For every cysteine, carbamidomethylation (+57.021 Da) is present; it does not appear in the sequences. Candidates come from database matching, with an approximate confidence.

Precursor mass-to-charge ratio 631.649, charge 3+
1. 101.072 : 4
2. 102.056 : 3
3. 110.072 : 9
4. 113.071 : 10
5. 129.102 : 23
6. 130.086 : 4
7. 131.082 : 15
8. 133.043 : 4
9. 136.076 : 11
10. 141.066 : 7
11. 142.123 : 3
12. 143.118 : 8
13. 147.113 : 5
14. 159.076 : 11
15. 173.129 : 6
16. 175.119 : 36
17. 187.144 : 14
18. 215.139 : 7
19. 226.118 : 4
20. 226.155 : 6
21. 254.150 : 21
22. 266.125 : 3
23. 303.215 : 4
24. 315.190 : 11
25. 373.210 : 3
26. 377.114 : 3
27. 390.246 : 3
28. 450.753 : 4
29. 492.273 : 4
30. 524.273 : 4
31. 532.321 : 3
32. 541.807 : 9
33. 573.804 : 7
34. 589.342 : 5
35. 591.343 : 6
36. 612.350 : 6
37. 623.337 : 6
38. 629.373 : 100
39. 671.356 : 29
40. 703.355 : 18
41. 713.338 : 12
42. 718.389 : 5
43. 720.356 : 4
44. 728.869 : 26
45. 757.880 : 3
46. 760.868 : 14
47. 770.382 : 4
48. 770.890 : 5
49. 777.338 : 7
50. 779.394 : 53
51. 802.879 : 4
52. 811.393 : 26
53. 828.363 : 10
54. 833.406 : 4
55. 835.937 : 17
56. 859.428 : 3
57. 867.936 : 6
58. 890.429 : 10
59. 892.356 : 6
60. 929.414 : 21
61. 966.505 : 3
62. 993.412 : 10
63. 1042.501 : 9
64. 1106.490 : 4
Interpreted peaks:
* 175.119 = y1+ +R
* 303.215 = y2+ +K
* 532.321 = y4+ +QT
* 629.373 = y5+ +P
* 315.190 = y5++
* 450.753 = y7++ +RD
* 524.273 = y8++ +M[Oxidation]
* 573.804 = y9++ +V
* 623.337 = y10++ +V
* 703.355 = y11++ +C
* 760.868 = y12++ +D
* 811.393 = y13++ +T
* 867.936 = y14++ +L
* 159.076 = b2+ +GT
* 373.210 = b4+ +LT
* 612.350 = y5-NH3+
* 492.273 = y8-CH4SO++
* 541.807 = y9-CH4SO++
* 591.343 = y10-CH4SO++
* 671.356 = y11-CH4SO++
* 728.869 = y12-CH4SO++
* 779.394 = y13-CH4SO++
* 802.879 = y13-NH3++
* 835.937 = y14-CH4SO++
* 859.428 = y14-NH3++
* 141.066 = b2-H2O+
* 254.150 = b3-H2O+
* 131.082 = a2+
* 187.144 = internal TL-CO
* 215.139 = internal TL
* 226.118 = internal PQ
* 377.114 = internal TDC
* 101.072 = imm. Q
* 133.043 = imm. C(cam)
Rank 1: GTLTDCVVM[Oxidation]RDPQTKR
Estimated probability: 99%
Mods: oxidation on M9; Chemical formula: C76H133N25O27S2; Calculated mass: 1891.9244 Da; Backbone bonds with an ion: 12 of 15; Organism: Homo sapiens; Order not shown by the fragments: G1-T2, R10-D11, Q13-T14

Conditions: Organism: Homo sapiens. Conditions of this sample: strain: primary human umbilical vein endothelial cells (HUVEC); material: cells; extract: nuclear protein fraction; treatment: untreated control; method: Q Exactive, data-dependent label-free. The spectra were recorded with HCD fragmentation.